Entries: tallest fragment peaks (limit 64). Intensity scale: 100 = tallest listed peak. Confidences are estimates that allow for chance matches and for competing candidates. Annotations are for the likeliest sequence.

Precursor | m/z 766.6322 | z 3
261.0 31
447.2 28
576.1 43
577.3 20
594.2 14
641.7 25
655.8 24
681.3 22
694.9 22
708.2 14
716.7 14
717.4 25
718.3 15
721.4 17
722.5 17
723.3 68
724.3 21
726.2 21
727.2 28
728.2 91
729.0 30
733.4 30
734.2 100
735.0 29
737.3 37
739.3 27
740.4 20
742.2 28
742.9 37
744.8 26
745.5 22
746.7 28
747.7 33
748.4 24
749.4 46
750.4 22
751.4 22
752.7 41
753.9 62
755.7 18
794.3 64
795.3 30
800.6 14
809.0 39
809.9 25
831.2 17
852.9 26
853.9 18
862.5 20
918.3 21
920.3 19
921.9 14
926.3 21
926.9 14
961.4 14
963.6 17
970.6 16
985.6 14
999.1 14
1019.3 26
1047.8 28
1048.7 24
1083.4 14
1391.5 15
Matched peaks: 261.0 y3 +GGK, 447.2 y4 +W, 723.3 y6 +M(ox)E, 794.3 y7 +A, 641.7 y11^2, 809.0 y14^2 +S(ph)PA, 594.2 b5, 681.3 b6 +S, 1391.5 b12, 752.7 b13^2 +L, 926.3 b16^2 +AM(ox)E, 1019.3 b17^2 +W, 1047.8 b18^2 +G, 918.3 b9-98, 739.3 b14-98^2, 970.6 b17-98^2, 999.1 b18-98^2, 852.9 y15^2 or b15-18^2, 734.2 precursor-98^3, 724.3 y6 M+1, 795.3 y7 M+1
Likeliest peptide: S(ph)PESLSS(ph)PAMEDLAM(ox)EWGGK
Confidence: moderate, 70%
Alternatives: SPES(ph)LSS(ph)PAMEDLAM(ox)EWGGK, very low, 15%; S(ph)PESLS(ph)SPAMEDLAM(ox)EWGGK, very low, 5%
Positional isomers that this scan does not fully resolve.
Protein match: Microtubule-associated protein 1A (Map1a, Q9QYR6); Protein's organism: Mus musculus

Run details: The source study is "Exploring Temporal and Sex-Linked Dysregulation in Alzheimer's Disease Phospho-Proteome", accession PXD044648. Sample origin: Mus musculus. Sample conditions: material: hippocampus; time: 9 months of age; extract: TiO2-enriched phosphopeptides. The proteins were cleaved with trypsin. MS/MS on LTQ Orbitrap Elite, fragmentation by CID. Fragment tolerance: 0.5 m/z.